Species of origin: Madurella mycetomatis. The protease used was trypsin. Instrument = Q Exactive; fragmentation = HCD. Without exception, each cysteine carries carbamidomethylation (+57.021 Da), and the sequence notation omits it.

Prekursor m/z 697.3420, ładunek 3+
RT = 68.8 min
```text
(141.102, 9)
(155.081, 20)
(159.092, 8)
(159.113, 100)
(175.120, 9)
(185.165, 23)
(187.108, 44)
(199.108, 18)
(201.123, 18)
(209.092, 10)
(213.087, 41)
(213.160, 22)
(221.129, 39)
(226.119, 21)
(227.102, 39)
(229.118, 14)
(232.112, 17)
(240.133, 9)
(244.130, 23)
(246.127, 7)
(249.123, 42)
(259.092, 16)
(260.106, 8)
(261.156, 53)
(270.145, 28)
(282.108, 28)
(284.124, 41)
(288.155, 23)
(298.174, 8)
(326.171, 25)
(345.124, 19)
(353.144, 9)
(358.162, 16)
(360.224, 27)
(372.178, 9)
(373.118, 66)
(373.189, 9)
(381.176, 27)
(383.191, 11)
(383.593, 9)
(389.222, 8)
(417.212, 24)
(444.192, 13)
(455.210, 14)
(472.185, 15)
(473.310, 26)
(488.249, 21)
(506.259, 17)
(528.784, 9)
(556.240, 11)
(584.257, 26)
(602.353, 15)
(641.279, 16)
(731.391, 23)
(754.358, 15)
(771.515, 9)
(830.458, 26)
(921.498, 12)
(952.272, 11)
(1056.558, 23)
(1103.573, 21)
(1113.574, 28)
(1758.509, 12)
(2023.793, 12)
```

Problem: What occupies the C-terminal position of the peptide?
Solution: K, lysine.

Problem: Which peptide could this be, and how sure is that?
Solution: SVTFAPDCVGPEVEEIVNK
Estimated confidence: confident, 99%

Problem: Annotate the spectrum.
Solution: 159.113 is a2, 373.118 is internal-PDC, 261.156 is y2, 187.108 is b2, 284.124 is internal-APD, 270.145 is b3-18, 1113.574 is y10, 360.224 is y3, 830.458 is y7, 584.257 is internal-PEVEE, 473.310 is y4, 326.171 is internal-PEV, 417.212 is b4-18, 288.155 is b3, 1056.558 is y9, 244.130 is y2-17, 731.391 is y6, 488.249 is b5-18, 506.259 is b5, 358.162 is internal-EVE, 472.185 is internal-PDCV, 602.353 is y5, 455.210 is internal-PEVE, 383.191 is internal-VGPE, 372.178 is internal-EEI, 528.784 is y9(2+)